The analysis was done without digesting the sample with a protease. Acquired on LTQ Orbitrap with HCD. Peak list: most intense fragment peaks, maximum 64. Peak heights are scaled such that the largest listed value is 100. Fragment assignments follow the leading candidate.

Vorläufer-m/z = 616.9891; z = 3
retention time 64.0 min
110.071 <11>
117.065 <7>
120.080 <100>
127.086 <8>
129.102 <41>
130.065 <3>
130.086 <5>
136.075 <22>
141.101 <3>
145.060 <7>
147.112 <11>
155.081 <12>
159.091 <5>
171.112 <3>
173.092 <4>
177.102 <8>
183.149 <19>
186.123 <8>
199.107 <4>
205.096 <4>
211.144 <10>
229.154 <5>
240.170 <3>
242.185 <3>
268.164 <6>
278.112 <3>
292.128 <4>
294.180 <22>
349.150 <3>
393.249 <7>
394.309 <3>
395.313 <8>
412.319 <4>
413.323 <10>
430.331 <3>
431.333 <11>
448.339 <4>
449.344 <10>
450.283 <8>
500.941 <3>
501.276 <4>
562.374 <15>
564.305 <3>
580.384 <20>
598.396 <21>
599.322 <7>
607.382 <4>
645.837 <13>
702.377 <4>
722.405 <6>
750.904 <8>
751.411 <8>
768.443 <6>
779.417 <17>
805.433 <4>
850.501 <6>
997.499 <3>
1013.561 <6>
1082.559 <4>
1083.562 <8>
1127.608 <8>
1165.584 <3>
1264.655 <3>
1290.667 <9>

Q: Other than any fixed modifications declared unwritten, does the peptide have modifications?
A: No.

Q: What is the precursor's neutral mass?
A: 1847.945 Da [(m/z − 1.00728) × 3].

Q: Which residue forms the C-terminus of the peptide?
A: Lysine [K].

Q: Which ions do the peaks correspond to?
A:
y1 147.112
y2 294.180
y3 393.249
y5 607.382
y6 722.405
y7 850.501
y8 1013.561
y9 1127.608
y9^2 564.305
y10 1290.667
y10^2 645.837
y11^2 702.377
y12^2 750.904
y13^2 779.417
b2 145.060
b3 292.128
b4 349.150
y1-18 129.102
y1-17 130.086
a2 117.065
internal-GP-28 127.086
internal-GP 155.081
internal-GF-28 177.102
internal-PI-28 183.149
internal-GF 205.096
internal-PI 211.144
internal-GPI 268.164
internal-YN 278.112
imm. F 120.080
imm. Y 136.075
y12^2 M+1 751.411

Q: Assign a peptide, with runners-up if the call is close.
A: SGFGPIYNYKDTIVFK
Posterior probability: 0.99

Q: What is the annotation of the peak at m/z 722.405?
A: m/z 722.405 is labelled y6, which refers to the last 6 residues (DTIVFK), charge 1+.